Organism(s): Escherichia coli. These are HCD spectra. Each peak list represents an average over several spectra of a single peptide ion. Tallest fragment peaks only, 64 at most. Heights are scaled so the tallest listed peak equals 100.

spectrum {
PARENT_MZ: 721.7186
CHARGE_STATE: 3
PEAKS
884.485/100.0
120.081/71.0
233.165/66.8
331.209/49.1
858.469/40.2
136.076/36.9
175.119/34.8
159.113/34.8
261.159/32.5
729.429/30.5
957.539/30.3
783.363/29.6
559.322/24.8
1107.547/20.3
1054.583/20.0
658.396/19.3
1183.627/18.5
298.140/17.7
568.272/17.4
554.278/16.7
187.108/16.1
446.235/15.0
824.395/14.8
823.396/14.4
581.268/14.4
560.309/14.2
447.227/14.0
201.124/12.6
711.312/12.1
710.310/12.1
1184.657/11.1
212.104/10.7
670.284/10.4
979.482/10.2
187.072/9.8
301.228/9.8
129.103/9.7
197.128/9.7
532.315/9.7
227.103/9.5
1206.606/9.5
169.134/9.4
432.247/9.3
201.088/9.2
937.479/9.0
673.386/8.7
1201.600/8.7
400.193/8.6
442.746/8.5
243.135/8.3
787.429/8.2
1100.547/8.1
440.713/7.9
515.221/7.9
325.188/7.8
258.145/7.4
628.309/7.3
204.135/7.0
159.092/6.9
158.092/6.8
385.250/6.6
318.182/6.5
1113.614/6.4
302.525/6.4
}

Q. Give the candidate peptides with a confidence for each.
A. MAMAHQLPVAGVVEAVIDGVR
Certainty: 99%

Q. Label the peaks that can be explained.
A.
331.209 → y3+
858.469 → y8+
175.119 → y1+
729.429 → y7+
957.539 → y9+
783.363 → b7+
559.322 → y5+
1107.547 → b11+
658.396 → y6+
554.278 → b11++
446.235 → y4+
1184.657 → y12+
670.284 → b6+
979.482 → b9+
1206.606 → b12+
440.713 → b8++
325.188 → int PVAG
158.092 → y1-NH3+
1113.614 → y11+

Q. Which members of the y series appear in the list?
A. y1, y3, y4, y5, y6, y7, y8, y9, y11 and y12.

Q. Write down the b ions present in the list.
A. b6, b7, b8, b9, b11 and b12.